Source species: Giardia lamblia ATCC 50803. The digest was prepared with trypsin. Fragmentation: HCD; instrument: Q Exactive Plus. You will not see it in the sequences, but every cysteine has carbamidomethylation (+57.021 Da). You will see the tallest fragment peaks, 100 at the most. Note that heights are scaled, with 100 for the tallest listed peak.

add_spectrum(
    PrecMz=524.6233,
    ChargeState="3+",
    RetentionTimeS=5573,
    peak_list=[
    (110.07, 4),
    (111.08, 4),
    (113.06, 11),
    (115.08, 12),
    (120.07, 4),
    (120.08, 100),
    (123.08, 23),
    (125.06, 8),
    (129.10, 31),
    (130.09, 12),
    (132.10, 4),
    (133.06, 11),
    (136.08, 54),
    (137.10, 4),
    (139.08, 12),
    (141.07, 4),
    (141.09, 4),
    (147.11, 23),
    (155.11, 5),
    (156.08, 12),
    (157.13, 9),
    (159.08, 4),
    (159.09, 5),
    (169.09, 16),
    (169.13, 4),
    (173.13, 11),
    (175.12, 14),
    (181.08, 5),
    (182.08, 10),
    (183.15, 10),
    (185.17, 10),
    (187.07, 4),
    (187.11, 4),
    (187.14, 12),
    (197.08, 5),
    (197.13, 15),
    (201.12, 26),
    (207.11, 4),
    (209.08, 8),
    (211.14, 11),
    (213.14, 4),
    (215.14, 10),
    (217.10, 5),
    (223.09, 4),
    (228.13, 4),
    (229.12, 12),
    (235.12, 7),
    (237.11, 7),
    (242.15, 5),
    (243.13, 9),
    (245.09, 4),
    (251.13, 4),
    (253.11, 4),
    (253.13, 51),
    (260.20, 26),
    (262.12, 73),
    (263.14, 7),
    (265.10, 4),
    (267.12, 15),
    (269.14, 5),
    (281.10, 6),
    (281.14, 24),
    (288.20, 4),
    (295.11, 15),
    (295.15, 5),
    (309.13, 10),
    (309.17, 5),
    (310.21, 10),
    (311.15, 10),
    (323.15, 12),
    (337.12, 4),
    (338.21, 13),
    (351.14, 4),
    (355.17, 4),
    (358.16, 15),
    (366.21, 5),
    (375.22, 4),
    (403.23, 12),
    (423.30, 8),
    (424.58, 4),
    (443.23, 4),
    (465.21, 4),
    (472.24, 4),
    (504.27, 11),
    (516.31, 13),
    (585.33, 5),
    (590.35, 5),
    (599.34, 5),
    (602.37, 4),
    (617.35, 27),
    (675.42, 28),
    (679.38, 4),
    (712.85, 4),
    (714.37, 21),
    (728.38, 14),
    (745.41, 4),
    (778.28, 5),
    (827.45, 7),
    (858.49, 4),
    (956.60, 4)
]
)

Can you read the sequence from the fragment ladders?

Taking the precursor at m/z 524.6233 with its charge of 3+, we get a neutral mass of 1570.848 Da.

y series, reading in from the C-terminus, initial value water plus a proton (19.018):
y1 147.11: +128.09 = K
y2 260.20: +113.09 = L/I
y3 375.22: +115.02 = D
y4 504.27: +129.05 = E
y5 617.35: +113.08 = L/I
y6 745.41: +128.06 = Q
y7 858.49: +113.08 = L/I
End of the y ladder to MH+: 713.37 = an unresolved gap

The b ions, taken from the N-terminus, build up from a proton (1.007):
b2 229.12: +228.11 = a gap that may be D + L/I, or E + V, or M + P (this step gives no order)
b4 472.24: +243.12 = a gap that may be D + K, or G + W, or R + S (this step gives no order)
b5 585.33: +113.09 = L/I
b6 714.37: +129.04 = E
b7 827.45: +113.08 = L/I

That gives (228.11 Da)(243.12 Da)LELQLEDLK; these steps do not settle the rest. L is written for L/I.

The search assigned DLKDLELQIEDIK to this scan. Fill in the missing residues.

DL weighs 228.111, for the gap of 228.11.
KD weighs 243.122, for the gap of 243.12.
Calculated mass 1570.845 Da; observed 1570.848 Da.

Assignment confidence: 99%
Peak annotations:
| m/z | ion |
|---|---|
| 129.10 | y1-H2O |
| 617.35 | y5 |
| 260.20 | y2 |
| 201.12 | a2 |
| 147.11 | y1 |
| 714.37 | b6 |
| 728.38 | y6-NH3 |
| 229.12 | b2 |
| 130.09 | y1-NH3 |
| 504.27 | y4 |
| 827.45 | b7 |
| 585.33 | b5 |
| 599.34 | y5-H2O |
| 375.22 | y3 |
| 858.49 | y7 |
| 745.41 | y6 |
| 472.24 | b4 |